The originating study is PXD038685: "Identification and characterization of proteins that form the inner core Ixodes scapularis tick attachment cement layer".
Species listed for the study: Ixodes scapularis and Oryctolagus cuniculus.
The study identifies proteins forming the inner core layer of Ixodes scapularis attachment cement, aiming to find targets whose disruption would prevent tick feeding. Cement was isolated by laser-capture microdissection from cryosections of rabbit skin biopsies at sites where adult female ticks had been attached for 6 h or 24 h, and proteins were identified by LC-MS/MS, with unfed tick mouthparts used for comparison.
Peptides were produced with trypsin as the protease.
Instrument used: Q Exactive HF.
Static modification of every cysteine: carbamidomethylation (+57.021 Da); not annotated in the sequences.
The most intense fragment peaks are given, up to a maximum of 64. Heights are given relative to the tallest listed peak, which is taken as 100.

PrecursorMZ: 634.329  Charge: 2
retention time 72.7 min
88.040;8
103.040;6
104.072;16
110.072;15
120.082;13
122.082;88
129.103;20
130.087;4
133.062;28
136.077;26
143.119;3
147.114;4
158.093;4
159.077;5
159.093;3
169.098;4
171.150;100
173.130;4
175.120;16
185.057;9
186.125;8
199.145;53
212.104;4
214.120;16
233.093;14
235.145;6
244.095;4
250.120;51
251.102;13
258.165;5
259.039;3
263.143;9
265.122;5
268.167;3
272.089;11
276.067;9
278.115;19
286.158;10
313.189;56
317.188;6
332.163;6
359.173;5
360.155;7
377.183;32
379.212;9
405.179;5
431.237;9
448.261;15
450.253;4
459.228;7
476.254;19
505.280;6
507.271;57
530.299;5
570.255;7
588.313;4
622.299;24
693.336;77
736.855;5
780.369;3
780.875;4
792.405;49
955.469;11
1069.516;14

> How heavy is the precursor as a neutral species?
It comes to 1266.643 Da, via (m/z − 1.00728) × 2.

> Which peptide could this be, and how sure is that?
* VVNYVADGAGFR, probability 90%

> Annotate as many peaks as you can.
175.120 is y1; 379.212 is y3; 450.253 is y4; 507.271 is y5; 622.299 is y6; 693.336 is y7; 792.405 is y8; 955.469 is y9; 1069.516 is y10; 199.145 is b2; 313.189 is b3; 476.254 is b4; 158.093 is y1-NH3; 459.228 is b4-NH3; 171.150 is a2; 448.261 is a4; 186.125 is int VN-CO; 214.120 is int VN; 235.145 is int YV-CO; 244.095 is int ADG; 250.120 is int NY-CO; 263.143 is int YV; 278.115 is int NY; 377.183 is int VNY; 88.040 is immonium D; 120.082 is immonium F; 136.077 is immonium Y

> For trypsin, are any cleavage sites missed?
There are none.

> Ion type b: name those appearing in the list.
b2, b3 and b4.

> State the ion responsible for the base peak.
m/z 171.150 represents a2, namely the first 2 residues (VV), charge 1+, minus CO.

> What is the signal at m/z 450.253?
What appears at m/z 450.253 is y4, namely the last 4 residues (AGFR), charge 1+.